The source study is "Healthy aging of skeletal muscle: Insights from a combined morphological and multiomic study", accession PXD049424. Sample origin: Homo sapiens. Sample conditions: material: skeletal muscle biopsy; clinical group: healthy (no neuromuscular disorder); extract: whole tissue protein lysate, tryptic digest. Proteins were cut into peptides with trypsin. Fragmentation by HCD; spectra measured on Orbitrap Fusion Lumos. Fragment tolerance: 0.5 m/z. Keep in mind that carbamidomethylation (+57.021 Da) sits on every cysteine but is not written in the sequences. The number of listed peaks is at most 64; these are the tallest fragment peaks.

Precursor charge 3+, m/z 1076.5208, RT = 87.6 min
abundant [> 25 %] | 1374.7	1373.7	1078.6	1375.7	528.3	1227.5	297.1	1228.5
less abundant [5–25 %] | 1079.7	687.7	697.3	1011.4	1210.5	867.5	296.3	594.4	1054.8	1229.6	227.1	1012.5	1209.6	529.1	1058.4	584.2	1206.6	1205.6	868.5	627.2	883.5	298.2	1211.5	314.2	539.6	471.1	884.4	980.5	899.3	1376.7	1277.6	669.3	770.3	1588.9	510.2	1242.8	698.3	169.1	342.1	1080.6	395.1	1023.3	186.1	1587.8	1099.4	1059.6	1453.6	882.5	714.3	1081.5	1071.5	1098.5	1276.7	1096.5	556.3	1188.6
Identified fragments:
867.5 → y7
980.5 → y8 +I
539.6 → y9++ +P
1206.6 → y10 +Q(+0.98)
1277.6 → y11 +A
1374.7 → y12 +P
1588.9 → y14 +DV
584.2 → b5
697.3 → b6 +I
883.5 → b7 +W
1011.4 → b8 +Q
1098.5 → b9 +S
1227.5 → b10 +E
1453.6 → b12 +PE
1188.6 → y10-H2O
1209.6 → b10-H2O
1210.5 → b10-NH3
556.3 → a5
669.3 → a6
698.3 → b6 isotope
1012.5 → b8 isotope
1211.5 → b10-NH3 isotope
1228.5 → b10 isotope
1375.7 → y12 isotope
Suggested sequence: IPEDEIWQSEPESVDVPAQ(+0.98)PITTTFLER
Certainty: unlikely
Other contenders: IPEDEIWQSEPESVDVPAQPITTTFLER with an M+1 precursor [unlikely]; IPEDEIWQSEPESVDVPAQPITTTFLER(+0.98) [unlikely]